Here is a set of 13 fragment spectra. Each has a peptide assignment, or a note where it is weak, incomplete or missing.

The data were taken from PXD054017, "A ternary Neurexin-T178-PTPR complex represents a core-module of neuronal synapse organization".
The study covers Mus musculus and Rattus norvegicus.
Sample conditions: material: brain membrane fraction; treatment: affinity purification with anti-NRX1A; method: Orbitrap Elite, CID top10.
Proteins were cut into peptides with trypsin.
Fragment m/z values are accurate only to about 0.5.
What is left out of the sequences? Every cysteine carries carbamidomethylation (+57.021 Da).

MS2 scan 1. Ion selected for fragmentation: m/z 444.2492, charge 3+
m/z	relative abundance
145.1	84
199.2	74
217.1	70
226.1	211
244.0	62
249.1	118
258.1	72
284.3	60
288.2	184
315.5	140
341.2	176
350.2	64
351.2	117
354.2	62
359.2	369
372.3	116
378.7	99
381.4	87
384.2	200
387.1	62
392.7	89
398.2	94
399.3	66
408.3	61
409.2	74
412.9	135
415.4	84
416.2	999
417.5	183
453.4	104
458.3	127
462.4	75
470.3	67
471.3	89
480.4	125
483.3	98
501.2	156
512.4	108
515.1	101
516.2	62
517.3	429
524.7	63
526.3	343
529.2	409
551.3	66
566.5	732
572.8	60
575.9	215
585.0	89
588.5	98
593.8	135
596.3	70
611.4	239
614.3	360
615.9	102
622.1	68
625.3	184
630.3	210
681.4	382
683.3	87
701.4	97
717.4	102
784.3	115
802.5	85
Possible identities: {"GSVQELSTIQIR": "high, 99%"}
Calculated mass: 1329.7252 Da
Backbone bonds with an ion: 9 of 11
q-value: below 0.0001
Observed mass: 1329.726 Da
Explained peaks: [(145.1, "b(2)"), (226.1, "b(3)-H2O"), (244.0, "b(3)"), (288.2, "y(2)"), (350.2, "y(6)-H2O(2+)"), (351.2, "b(7)(2+)"), (354.2, "b(4)-H2O"), (359.2, "y(6)(2+)"), (372.3, "b(4)"), (392.7, "b(8)-H2O(2+)"), (398.2, "y(3)-H2O"), (416.2, "y(3)"), (458.3, "b(9)(2+)"), (480.4, "y(8)(2+)"), (501.2, "b(5)"), (529.2, "y(4)"), (593.8, "y(10)(2+)"), (596.3, "b(6)-H2O"), (614.3, "b(6)"), (630.3, "y(5)"), (701.4, "b(7)"), (717.4, "y(6)"), (784.3, "b(8)-H2O"), (802.5, "b(8)")]

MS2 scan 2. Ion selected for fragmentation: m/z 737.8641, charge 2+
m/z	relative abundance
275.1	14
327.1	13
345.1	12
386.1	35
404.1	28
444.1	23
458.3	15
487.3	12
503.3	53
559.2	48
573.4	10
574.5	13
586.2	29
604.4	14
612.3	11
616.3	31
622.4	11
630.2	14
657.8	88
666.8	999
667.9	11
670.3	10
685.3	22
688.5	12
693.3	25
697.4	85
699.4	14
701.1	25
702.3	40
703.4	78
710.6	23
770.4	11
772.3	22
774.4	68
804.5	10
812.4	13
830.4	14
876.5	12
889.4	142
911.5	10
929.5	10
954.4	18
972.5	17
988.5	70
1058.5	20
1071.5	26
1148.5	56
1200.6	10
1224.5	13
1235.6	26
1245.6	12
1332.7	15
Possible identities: {"AAPSCVDASIVEQK": "high, 99%"}
Calculated mass: 1473.7133 Da
Backbone bonds with an ion: 12 of 13
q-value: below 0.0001
Observed mass: 1473.714 Da
Explained peaks: [(275.1, "y(2)"), (386.1, "y(3)-H2O"), (404.1, "y(3)"), (503.3, "y(4)"), (586.2, "b(6)"), (616.3, "y(5)"), (657.8, "y(12)-H2O(2+)"), (666.8, "y(12)(2+)"), (685.3, "y(6)-H2O"), (693.3, "y(13)-H2O(2+)"), (701.1, "b(7)"), (702.3, "y(13)(2+)"), (703.4, "y(6)"), (772.3, "b(8)"), (774.4, "y(7)"), (889.4, "y(8)"), (988.5, "y(9)"), (1071.5, "b(11)"), (1148.5, "y(10)"), (1235.6, "y(11)")]

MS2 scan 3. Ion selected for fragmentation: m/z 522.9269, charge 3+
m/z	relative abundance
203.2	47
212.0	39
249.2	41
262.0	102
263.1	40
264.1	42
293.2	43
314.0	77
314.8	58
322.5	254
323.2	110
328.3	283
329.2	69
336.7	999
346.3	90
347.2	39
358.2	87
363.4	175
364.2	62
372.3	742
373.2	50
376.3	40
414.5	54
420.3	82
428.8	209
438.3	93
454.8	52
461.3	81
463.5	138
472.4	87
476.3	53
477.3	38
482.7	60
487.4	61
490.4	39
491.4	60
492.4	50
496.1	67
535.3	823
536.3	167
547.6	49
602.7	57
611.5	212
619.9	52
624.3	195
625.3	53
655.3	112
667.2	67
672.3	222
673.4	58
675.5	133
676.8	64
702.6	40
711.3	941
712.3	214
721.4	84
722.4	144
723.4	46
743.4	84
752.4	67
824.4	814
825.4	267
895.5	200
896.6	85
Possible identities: {"RYTNHALSYDQAK": "high, 99%"}
Calculated mass: 1565.7587 Da
Backbone bonds with an ion: 8 of 12
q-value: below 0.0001
Observed mass: 1565.759 Da
Explained peaks: [(336.7, "b(5)(2+)"), (346.3, "y(3)"), (363.4, "b(6)-H2O(2+)"), (372.3, "b(6)(2+)"), (428.8, "b(7)(2+)"), (461.3, "y(4)"), (463.5, "b(8)-H2O(2+)"), (472.4, "b(8)(2+)"), (535.3, "b(4)"), (536.3, "b(4)+i"), (611.5, "b(10)(2+)"), (624.3, "y(5)"), (625.3, "y(5)+i"), (655.3, "b(5)-NH3"), (672.3, "b(5)"), (673.4, "b(5)+i"), (675.5, "b(11)(2+)"), (711.3, "y(6)"), (712.3, "y(6)+i"), (743.4, "b(6)"), (824.4, "y(7)"), (825.4, "y(7)+i"), (895.5, "y(8)"), (896.6, "y(8)+i")]

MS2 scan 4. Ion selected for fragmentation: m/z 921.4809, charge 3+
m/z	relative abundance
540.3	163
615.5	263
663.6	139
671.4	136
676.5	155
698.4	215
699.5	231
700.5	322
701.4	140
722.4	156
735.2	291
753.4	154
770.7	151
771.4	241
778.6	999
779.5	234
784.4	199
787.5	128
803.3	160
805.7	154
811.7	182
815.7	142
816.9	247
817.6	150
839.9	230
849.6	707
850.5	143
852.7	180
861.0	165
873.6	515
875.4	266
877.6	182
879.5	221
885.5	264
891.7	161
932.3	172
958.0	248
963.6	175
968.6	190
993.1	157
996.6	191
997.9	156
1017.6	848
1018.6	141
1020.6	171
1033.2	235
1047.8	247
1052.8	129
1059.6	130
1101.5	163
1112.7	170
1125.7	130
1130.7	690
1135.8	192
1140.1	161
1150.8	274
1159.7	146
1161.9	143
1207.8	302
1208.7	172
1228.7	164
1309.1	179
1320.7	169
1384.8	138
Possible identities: {"DPAFLSSEAVLPDLTDELAPVFFLR": "low, 60%"}
Observed mass: 2761.421 Da
Explained peaks: [(700.5, "b(7)-H2O"), (701.4, "b(7)-H2O+i"), (778.6, "y(6)"), (779.5, "y(6)+i"), (816.9, "y(14)(2+)"), (849.6, "y(7)"), (850.5, "y(7)+i"), (873.6, "y(15)(2+)"), (993.1, "b(19)(2+)"), (1017.6, "b(10)"), (1018.6, "b(10)+i"), (1112.7, "b(11)-H2O"), (1130.7, "b(11)")]

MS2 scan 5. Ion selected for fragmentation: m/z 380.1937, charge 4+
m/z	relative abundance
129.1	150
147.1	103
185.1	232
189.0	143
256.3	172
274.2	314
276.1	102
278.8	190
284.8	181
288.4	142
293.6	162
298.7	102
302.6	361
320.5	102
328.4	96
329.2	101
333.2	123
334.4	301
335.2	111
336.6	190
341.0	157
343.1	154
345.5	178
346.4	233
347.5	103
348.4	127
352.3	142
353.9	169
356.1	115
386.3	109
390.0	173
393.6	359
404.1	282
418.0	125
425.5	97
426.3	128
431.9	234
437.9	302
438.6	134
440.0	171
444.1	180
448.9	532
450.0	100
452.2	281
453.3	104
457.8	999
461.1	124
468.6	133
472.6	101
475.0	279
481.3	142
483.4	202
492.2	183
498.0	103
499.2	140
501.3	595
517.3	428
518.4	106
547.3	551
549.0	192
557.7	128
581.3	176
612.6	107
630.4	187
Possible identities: {"STSQLSQTESGHKK": "high, 99%"}
Calculated mass: 1516.7481 Da
Backbone bonds with an ion: 7 of 13
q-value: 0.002
Observed mass: 1516.746 Da
Explained peaks: [(147.1, "y(1)"), (189.0, "b(2)"), (276.1, "b(3)"), (393.6, "y(7)(2+)"), (404.1, "b(4)"), (457.8, "y(8)(2+)"), (501.3, "y(9)(2+)"), (517.3, "b(5)"), (518.4, "b(5)+i")]

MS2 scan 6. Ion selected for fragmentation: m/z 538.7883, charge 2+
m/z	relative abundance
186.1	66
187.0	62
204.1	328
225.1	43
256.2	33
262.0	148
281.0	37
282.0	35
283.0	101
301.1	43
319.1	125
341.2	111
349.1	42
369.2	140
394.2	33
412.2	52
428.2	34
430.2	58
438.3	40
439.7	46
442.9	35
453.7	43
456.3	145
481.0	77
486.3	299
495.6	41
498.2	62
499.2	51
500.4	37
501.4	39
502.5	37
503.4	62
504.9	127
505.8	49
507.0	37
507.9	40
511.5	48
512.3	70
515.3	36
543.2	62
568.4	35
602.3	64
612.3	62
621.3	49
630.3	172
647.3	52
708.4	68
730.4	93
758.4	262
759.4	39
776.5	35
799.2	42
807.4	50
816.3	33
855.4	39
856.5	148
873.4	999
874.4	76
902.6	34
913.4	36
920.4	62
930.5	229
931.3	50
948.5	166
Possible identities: {"RIVSSSQDGK": "high, 99%"}
Calculated mass: 1075.5622 Da
Backbone bonds with an ion: 8 of 9
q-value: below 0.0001
Observed mass: 1075.562 Da
Explained peaks: [(186.1, "y(2)-H2O"), (204.1, "y(2)"), (301.1, "y(3)-H2O"), (319.1, "y(3)"), (341.2, "a(3)"), (369.2, "b(3)"), (428.2, "a(4)"), (430.2, "y(4)-NH3"), (438.3, "b(4)-H2O"), (456.3, "b(4)"), (515.3, "a(5)"), (543.2, "b(5)"), (602.3, "a(6)"), (612.3, "b(6)-H2O"), (621.3, "y(6)"), (630.3, "b(6)"), (730.4, "a(7)"), (758.4, "b(7)"), (759.4, "b(7)+i"), (855.4, "b(8)-H2O"), (873.4, "b(8)"), (874.4, "b(8)+i"), (913.4, "b(9)-NH3"), (920.4, "y(9)"), (930.5, "b(9)"), (931.3, "b(9)+i")]

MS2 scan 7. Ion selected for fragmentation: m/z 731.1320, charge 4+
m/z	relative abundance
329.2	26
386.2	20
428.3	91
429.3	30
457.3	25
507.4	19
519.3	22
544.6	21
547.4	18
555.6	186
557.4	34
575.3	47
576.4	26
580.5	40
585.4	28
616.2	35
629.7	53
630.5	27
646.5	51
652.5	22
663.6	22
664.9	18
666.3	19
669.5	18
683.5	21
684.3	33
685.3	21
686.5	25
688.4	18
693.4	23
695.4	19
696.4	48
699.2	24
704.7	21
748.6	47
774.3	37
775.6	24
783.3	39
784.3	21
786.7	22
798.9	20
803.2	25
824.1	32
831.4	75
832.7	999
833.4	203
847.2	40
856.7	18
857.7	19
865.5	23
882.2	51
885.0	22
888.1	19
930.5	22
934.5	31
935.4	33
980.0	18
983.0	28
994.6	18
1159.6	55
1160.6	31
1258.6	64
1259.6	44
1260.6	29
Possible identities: {"SGLAVFAQCPQVPASQNEQRPLLPASR": "fairly high, 90%"}
Calculated mass: 2920.4978 Da
Backbone bonds with an ion: 7 of 26
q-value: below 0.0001
Protein: Isoform 2 of Syntaphilin (Snph, Q80U23-2)
Protein's organism: Mus musculus
Observed mass: 2920.499 Da
Explained peaks: [(329.2, "b(4)"), (428.3, "b(5)"), (429.3, "b(5)+i"), (555.6, "y(15)(3+)"), (557.4, "b(6)-H2O"), (575.3, "b(6)"), (646.5, "b(7)"), (832.7, "y(15)(2+)"), (882.2, "y(16)(2+)"), (934.5, "b(9)"), (1159.6, "b(11)"), (1160.6, "b(11)+i"), (1258.6, "b(12)"), (1259.6, "b(12)+i")]

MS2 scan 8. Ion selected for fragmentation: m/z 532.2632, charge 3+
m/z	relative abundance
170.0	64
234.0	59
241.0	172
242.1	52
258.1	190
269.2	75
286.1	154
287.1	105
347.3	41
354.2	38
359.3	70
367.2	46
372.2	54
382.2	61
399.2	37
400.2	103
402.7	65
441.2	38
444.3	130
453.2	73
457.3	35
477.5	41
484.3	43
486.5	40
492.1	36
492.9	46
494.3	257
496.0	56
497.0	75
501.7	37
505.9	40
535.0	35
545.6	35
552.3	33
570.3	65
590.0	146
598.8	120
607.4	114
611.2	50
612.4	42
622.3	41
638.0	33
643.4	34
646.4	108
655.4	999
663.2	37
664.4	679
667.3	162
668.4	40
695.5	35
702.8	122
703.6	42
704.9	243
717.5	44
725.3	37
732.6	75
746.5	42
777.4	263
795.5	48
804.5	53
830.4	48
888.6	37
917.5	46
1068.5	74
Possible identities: {"WVLQTYHPEYMK": "high, 99%"}
Calculated mass: 1593.7650 Da
Backbone bonds with an ion: 9 of 11
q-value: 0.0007
Observed mass: 1593.768 Da
Explained peaks: [(258.1, "a(2)"), (286.1, "b(2)"), (399.2, "b(3)"), (402.7, "y(6)(2+)"), (441.2, "y(3)"), (484.3, "y(7)(2+)"), (535.0, "y(8)(2+)"), (552.3, "y(4)-H2O"), (570.3, "y(4)"), (590.0, "y(9)-H2O(2+)"), (598.8, "y(9)(2+)"), (646.4, "y(10)-H2O(2+)"), (655.4, "y(10)(2+)"), (667.3, "y(5)"), (668.4, "y(5)+i"), (704.9, "y(11)(2+)"), (804.5, "y(6)"), (1068.5, "y(8)")]

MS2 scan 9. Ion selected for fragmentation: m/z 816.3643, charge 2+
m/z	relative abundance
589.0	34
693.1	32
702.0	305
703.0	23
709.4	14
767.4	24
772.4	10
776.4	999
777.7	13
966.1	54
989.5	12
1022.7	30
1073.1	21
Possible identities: unknown
Observed mass: 1630.714 Da

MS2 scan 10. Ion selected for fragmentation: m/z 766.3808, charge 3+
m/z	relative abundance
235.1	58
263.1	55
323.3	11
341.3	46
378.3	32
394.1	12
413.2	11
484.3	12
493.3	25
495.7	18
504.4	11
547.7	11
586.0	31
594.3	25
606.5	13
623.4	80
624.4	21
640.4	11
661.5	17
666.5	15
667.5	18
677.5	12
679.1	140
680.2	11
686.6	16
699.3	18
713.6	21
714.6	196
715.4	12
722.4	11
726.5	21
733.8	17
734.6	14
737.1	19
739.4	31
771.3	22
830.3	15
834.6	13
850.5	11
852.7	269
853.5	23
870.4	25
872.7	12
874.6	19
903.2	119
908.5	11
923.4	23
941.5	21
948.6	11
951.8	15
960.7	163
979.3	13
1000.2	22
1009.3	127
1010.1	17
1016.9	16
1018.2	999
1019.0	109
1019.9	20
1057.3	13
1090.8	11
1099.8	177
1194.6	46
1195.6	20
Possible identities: unassigned
Observed mass: 2296.121 Da

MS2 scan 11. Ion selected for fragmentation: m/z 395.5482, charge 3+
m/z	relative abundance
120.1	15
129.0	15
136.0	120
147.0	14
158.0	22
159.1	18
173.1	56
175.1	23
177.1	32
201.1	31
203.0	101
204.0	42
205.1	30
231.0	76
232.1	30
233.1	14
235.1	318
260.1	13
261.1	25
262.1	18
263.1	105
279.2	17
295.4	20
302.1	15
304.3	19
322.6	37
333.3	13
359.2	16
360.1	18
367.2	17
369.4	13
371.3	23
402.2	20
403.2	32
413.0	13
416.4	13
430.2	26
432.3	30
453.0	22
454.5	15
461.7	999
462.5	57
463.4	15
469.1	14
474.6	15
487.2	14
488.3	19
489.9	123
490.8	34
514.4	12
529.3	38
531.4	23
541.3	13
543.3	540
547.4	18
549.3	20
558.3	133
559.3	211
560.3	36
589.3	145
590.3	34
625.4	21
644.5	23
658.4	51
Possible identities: {"VYYDLVKER": "fairly high, 95%"}
Calculated mass: 1183.6237 Da
Backbone bonds with an ion: 6 of 8
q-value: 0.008
Observed mass: 1183.623 Da
Explained peaks: [(136.0, "Imm-Y"), (175.1, "y(1)"), (235.1, "a(2)"), (263.1, "b(2)"), (322.6, "y(5)(2+)"), (432.3, "y(3)"), (461.7, "y(7)(2+)"), (531.4, "y(4)"), (543.3, "y(8)(2+)"), (644.5, "y(5)")]

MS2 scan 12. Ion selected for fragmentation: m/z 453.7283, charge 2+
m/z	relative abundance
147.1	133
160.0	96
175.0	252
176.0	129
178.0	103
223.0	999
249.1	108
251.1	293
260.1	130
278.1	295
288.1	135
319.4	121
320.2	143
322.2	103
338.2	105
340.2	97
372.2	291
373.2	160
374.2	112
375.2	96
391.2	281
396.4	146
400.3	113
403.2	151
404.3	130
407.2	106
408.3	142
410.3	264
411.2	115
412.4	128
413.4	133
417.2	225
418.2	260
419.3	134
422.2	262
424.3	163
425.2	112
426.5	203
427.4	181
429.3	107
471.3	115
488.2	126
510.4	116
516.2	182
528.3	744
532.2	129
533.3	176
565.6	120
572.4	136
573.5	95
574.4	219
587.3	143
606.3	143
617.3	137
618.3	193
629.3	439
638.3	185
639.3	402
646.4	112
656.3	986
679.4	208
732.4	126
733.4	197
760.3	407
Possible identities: {"SYQHIMK": "fairly high, 95%"}
Calculated mass: 905.4429 Da
Backbone bonds with an ion: 5 of 6
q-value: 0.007
Observed mass: 905.442 Da
Explained peaks: [(147.1, "y(1)"), (223.0, "a(2)"), (251.1, "b(2)"), (260.1, "y(2)-H2O"), (278.1, "y(2)"), (391.2, "y(3)"), (516.2, "b(4)"), (528.3, "y(4)"), (629.3, "b(5)"), (639.3, "y(5)-NH3"), (656.3, "y(5)"), (760.3, "b(6)")]

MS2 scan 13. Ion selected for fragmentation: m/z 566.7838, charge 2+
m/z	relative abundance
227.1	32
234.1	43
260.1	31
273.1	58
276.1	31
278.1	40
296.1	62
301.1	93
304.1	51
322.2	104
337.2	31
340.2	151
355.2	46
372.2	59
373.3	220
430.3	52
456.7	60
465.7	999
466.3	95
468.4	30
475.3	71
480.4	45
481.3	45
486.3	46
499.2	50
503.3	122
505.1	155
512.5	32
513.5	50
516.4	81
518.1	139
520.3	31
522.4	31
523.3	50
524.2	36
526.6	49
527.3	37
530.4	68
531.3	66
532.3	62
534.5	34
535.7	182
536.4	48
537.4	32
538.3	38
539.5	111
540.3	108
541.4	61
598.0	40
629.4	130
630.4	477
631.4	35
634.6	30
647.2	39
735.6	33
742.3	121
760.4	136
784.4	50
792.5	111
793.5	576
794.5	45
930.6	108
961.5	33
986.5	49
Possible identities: unassigned
Observed mass: 1131.553 Da